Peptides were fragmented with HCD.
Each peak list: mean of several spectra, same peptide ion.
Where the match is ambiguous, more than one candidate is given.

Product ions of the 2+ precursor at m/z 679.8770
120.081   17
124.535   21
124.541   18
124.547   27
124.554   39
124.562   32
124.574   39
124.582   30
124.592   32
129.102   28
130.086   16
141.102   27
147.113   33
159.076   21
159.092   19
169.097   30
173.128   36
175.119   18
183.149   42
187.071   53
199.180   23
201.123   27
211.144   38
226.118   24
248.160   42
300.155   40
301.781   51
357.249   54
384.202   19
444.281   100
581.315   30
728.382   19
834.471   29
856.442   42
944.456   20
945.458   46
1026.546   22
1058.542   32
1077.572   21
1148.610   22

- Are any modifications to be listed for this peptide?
  Negative.

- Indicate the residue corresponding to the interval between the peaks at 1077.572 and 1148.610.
  Here the gap is 71.038, a match for alanine (A) with its residue mass of 71.037.

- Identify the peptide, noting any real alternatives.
  LPAGWYQVPVTK
Estimated confidence: very strong, 99%
Other possibilities: none

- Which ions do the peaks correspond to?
  129.102 y1-H2O+, 130.086 y1-NH3+, 147.113 y1+, 159.092 immonium W, 183.149 a2+, 211.144 b2+, 226.118 PAG internal, 248.160 y2+, 444.281 y4+, 834.471 y7+, 1077.572 y9+, 1148.610 y10+

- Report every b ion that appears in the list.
  b2.